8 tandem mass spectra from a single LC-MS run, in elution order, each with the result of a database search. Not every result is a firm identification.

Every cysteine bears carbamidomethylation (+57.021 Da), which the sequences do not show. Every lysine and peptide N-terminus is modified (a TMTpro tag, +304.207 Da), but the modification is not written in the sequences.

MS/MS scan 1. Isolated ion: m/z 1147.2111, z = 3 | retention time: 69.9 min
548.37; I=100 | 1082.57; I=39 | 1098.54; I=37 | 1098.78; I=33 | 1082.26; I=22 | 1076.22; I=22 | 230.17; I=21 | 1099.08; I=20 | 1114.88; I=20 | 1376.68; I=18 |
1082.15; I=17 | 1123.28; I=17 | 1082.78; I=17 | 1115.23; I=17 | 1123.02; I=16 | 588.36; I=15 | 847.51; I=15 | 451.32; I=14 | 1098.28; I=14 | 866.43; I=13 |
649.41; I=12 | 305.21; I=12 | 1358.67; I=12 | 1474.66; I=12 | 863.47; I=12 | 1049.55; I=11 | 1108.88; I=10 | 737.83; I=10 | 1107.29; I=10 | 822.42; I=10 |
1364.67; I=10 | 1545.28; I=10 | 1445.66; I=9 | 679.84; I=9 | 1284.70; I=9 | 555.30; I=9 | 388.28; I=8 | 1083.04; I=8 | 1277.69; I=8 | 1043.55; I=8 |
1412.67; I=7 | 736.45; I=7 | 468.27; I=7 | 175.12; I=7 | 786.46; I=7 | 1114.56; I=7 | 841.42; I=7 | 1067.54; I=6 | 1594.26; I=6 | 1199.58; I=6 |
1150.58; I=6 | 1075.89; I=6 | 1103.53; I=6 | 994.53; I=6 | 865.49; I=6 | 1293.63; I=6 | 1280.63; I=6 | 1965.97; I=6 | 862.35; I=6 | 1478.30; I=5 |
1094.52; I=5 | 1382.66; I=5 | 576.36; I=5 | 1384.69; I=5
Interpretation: TLS(+79.97)PTPASATAPTSQGIPTS(+79.97)DEESTPK
Reliability: low
Alternative assignments: TLS(+79.97)PTPASATAPTSQGIPT(+79.97)SDEESTPK [very low]
Precursor neutral mass: 3438.611 Da
Explained peaks (best match):
305.21,tag ion
451.32,y1
548.37,y2
588.36,b3-98
649.41,y3
736.45,y4
737.83,y10(2+)
786.46,b5-98
865.49,y5
866.43,b5-18
994.53,y6
1114.56,precursor-98(3+)
1284.70,b11-98
1293.63,b10-18
1364.67,b11-18
1376.68,y10-98
1382.66,b11
1474.66,y10
1965.97,b17

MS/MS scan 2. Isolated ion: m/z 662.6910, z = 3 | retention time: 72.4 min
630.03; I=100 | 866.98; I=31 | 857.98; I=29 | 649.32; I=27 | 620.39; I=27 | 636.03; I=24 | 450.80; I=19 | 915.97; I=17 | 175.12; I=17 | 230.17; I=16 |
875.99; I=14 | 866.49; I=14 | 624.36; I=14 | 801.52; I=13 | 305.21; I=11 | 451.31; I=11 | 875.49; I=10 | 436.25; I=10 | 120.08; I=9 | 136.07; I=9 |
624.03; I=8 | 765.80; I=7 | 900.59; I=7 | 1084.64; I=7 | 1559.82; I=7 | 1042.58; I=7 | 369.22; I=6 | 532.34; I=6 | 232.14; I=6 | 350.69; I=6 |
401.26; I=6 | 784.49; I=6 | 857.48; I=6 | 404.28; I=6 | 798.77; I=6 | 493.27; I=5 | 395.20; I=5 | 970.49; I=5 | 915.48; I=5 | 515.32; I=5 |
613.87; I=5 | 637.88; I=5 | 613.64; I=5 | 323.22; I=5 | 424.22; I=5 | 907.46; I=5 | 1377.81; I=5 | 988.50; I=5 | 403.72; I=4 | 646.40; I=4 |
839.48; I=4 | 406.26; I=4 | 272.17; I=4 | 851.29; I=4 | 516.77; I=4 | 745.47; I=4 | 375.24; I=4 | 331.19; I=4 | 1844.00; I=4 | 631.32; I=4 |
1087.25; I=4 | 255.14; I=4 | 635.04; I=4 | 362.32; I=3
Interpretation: MGSS(+79.97)PLEVPKPR
Reliability: high
Alternative assignments: MGS(+79.97)SPLEVPKPR [very low]
Theoretical neutral mass: 1985.0666 Da
Precursor neutral mass: 1985.051 Da
Explained peaks (best match):
175.12,y1
255.14,y2-17
272.17,y2
305.21,tag ion
401.26,y4(2+)
436.25,b1
450.80,y5(2+)
493.27,b2
515.32,y6(2+)
620.39,y8(2+)
630.03,precursor-98(3+)
649.32,b4-98
784.49,y4-17
801.52,y4
857.48,b11-98(2+)
900.59,y5
988.50,b7-98

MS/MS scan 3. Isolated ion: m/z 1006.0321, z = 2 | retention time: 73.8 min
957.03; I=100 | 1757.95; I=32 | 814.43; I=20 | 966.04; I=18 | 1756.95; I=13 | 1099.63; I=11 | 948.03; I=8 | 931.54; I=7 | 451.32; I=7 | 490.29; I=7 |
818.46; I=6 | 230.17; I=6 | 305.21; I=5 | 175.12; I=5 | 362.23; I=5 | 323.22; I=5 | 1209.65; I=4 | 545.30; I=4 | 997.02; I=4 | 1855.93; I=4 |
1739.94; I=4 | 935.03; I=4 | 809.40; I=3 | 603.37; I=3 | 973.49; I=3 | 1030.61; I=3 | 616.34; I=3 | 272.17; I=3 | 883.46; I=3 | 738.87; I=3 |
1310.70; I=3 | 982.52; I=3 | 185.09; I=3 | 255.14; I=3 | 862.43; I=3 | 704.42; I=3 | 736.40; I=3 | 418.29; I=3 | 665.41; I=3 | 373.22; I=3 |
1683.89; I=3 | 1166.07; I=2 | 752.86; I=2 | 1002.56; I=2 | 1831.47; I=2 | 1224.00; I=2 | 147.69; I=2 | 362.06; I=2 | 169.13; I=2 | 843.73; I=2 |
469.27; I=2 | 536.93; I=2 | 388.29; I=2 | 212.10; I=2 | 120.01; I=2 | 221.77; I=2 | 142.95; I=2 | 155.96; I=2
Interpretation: GQLTNIVS(+79.97)PTAATTPR
Reliability: high
Alternative assignments: n/a
Theoretical neutral mass: 2010.0472 Da
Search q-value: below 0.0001
Precursor neutral mass: 2010.050 Da
Explained peaks:
175.12,y1
255.14,y2-17
272.17,y2
305.21,tag ion
362.23,b1
373.22,y3
490.29,b2
545.30,y5
603.37,b3
616.34,y6
704.42,b4
814.43,y8
818.46,b5
883.46,y9-98
931.54,b6
957.03,precursor-98(2+)
982.52,y10-98
997.02,precursor-18(2+)
1030.61,b7
1099.63,b8-98
1209.65,y12-98
1310.70,y13-98

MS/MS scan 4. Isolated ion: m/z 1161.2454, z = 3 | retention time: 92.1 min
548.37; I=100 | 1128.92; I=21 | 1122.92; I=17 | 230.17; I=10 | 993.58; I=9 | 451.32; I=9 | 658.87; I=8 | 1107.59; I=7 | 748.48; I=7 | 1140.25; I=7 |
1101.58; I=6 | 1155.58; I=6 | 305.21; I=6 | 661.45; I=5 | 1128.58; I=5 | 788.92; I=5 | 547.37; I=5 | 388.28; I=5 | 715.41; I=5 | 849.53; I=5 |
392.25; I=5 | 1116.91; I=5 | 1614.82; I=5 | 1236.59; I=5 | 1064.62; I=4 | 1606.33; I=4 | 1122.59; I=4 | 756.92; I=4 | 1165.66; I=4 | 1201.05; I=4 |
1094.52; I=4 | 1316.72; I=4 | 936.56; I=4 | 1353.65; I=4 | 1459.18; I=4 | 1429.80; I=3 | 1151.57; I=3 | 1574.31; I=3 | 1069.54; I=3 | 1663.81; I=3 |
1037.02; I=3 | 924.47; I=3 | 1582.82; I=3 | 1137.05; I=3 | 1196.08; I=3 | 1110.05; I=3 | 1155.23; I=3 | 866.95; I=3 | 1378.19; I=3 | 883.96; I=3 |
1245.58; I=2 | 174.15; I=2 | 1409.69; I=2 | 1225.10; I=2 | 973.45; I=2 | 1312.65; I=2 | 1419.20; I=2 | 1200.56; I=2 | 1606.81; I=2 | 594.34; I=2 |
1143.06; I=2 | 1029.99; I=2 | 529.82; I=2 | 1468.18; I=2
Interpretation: SFSKEELM(+15.99)SS(+79.97)DLEETAGSTSIPK
Reliability: low
Alternative assignments: SFSKEELM(+15.99)S(+79.97)SDLEETAGSTSIPK [low]
Precursor neutral mass: 3480.714 Da
Explained peaks (best match):
305.21,tag ion
392.25,b1
451.32,y1
529.82,b4(2+)
548.37,y2
594.34,b5(2+)
658.87,b6(2+)
661.45,y3
715.41,b7(2+)
748.48,y4
788.92,b8(2+)
849.53,y5
866.95,b10-98(2+)
924.47,b11-98(2+)
936.56,y6
973.45,b11(2+)
993.58,y7
1029.99,b12(2+)
1064.62,y8
1094.52,b13(2+)
1110.05,b14-98(2+)
1128.58,precursor-98(3+)
1155.23,precursor-18(3+)
1155.58,precursor-17(3+)
1165.66,y9
1196.08,b16-98(2+)
1200.56,b15-18(2+)
1201.05,b15-17(2+)
1316.72,b6
1429.80,b7
1459.18,b21-17(2+)

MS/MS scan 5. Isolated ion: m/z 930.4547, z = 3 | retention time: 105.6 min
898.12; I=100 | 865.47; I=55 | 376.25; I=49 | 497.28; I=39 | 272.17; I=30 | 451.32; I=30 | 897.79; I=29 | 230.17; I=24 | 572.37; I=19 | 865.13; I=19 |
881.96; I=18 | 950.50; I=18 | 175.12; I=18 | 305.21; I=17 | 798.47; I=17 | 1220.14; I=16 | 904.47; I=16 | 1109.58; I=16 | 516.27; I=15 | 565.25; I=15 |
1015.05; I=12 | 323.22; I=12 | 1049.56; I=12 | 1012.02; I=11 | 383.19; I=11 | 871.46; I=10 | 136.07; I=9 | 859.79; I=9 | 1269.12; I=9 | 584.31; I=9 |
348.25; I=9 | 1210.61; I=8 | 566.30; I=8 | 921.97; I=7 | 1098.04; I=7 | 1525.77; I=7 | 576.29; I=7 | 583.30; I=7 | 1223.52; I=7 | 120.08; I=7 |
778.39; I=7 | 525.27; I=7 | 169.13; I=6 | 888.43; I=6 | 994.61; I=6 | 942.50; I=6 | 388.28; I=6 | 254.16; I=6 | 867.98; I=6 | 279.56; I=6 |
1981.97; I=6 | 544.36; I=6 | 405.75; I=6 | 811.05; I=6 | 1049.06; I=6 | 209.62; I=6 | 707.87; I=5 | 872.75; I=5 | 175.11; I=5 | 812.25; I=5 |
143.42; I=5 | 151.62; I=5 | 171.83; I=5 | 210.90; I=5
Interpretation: APVPEPGLDLSLS(+79.97)PRPDS(+79.97)PQPR
Reliability: high
Alternative assignments: APVPEPGLDLS(+79.97)LSPRPDS(+79.97)PQPR [very low]
Theoretical neutral mass: 2788.3523 Da
Precursor neutral mass: 2788.342 Da
Explained peaks (best match):
175.12,y1
254.16,y2-18
272.17,y2
305.21,tag ion
348.25,a1
376.25,b1
383.19,internal-PGLD
497.28,y4
516.27,y9-98(2+)
565.25,y9(2+)
566.30,y5-98
572.37,b3
583.30,internal-PGLDLS
798.47,b5
897.79,precursor-98(3+)
1098.04,b18-98(2+)
1210.61,b20-98(2+)

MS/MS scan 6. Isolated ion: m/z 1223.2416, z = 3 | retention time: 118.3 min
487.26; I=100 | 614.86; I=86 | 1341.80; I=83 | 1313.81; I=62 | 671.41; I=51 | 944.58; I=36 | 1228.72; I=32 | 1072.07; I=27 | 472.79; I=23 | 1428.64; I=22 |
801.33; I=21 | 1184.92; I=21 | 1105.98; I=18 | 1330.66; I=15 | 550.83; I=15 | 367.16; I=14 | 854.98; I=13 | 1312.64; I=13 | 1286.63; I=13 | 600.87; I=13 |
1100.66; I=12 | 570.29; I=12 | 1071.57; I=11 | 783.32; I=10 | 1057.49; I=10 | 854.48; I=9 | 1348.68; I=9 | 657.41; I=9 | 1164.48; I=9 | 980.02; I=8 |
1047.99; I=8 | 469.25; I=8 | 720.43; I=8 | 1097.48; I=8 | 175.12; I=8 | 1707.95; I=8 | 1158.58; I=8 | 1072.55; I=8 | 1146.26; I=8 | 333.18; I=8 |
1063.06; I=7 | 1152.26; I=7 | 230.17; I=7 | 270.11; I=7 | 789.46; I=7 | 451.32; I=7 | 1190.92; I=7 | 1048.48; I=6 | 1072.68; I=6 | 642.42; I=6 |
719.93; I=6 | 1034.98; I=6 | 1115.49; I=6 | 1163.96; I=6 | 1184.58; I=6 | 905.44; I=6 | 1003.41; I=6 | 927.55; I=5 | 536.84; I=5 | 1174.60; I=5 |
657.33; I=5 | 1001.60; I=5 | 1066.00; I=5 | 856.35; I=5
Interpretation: RVVLGDGVQLPPGDYSTT(+79.97)PGGTLFSTT(+79.97)PGGTR
Reliability: moderate
Alternative assignments: RVVLGDGVQLPPGDYS(+79.97)TTPGGTLFSTT(+79.97)PGGTR [very low]; RVVLGDGVQLPPGDYST(+79.97)TPGGTLFSTT(+79.97)PGGTR [very low]
Precursor neutral mass: 3666.703 Da
Explained peaks (best match):
175.12,y1
270.11,internal-PGD
333.18,y3
367.16,internal-PPGD
469.25,y5-18
472.79,b6(2+)
487.26,y5
550.83,b8(2+)
570.29,y6-98
614.86,b9(2+)
642.42,b3-17
671.41,b10(2+)
719.93,b11(2+)
720.43,b11(2+)+i
854.48,b14(2+)
854.98,b14(2+)+i
856.35,y8
905.44,y9-98
927.55,b6-17
944.58,b6
1001.60,b7
1003.41,y9
1071.57,b18-98(2+)
1072.07,b18-98(2+)+i
1100.66,b8
1228.72,b9
1313.81,a10
1330.66,y14-98
1341.80,b10
1428.64,y14
1707.95,b14

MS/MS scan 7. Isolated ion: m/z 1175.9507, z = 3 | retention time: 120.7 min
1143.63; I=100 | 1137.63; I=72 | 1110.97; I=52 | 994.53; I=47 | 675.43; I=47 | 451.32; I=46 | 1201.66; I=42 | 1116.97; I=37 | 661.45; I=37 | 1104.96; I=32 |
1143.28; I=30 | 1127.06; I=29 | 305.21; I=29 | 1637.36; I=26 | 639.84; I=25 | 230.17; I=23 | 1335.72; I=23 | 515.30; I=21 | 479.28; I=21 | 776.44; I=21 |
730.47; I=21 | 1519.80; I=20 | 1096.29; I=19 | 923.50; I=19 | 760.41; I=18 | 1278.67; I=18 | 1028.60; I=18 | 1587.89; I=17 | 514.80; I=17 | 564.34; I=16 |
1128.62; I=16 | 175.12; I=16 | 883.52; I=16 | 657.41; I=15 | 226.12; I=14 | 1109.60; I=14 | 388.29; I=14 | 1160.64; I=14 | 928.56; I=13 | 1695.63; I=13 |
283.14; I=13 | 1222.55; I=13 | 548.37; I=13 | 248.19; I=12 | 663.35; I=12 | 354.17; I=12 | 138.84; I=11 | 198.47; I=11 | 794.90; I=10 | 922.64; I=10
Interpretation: QTELFAHFIQPAAQKT(+79.97)PTS(+79.97)PLK
Reliability: very high
Alternative assignments: n/a
Theoretical neutral mass: 3524.8655 Da
Precursor neutral mass: 3524.830 Da
Explained peaks:
305.21,tag ion
451.32,y1
639.84,b8(2+)
661.45,y3
663.35,b3
730.47,y4-98
760.41,b10(2+)
776.44,b4
923.50,b5
928.56,y6-98
994.53,b6
1143.28,precursor-98(3+)
1201.66,b16-98(2+)
1278.67,b8
1519.80,b10

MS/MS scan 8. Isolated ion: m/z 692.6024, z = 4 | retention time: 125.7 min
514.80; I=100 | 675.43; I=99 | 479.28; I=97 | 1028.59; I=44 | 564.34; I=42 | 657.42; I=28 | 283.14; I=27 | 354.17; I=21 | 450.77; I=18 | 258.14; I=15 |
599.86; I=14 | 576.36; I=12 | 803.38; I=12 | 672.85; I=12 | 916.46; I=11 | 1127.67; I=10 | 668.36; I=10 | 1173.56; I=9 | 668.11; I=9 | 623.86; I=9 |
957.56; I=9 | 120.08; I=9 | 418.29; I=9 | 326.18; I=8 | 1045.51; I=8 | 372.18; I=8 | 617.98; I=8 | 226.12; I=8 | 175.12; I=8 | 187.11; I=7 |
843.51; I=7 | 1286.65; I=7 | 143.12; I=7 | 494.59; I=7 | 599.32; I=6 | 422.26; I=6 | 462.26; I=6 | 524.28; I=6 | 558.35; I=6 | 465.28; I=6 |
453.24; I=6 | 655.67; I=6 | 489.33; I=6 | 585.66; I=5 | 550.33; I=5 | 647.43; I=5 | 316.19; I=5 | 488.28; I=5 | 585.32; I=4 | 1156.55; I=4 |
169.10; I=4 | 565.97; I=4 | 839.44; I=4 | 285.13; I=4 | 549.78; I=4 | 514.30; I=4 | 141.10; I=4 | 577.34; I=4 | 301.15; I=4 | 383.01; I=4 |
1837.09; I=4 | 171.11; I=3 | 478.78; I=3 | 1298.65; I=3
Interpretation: RTS(+79.97)AQVAVFHLQEIAEDELAR
Reliability: moderate
Alternative assignments: RT(+79.97)SAQVAVFHLQEIAEDELAR [very low]
Precursor neutral mass: 2766.380 Da
Explained peaks (best match):
120.08,imm. F
175.12,y1
316.19,b3-98(2+)
488.28,y4
494.59,b10(3+)
549.78,b7(2+)
550.33,b8-98(2+)
599.32,b8(2+)
617.98,b13(3+)
623.86,b9-98(2+)
655.67,b14(3+)
668.11,precursor-98(4+)
668.36,precursor-98(4+)+i
672.85,b9(2+)
803.38,y7
916.46,y8
1045.51,y9
1156.55,y10-17
1173.56,y10
1286.65,y11

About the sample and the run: The study covers Homo sapiens and Bos taurus. The sample was digested using trypsin. Mass spectrometer Orbitrap Ascend, fragmentation HCD.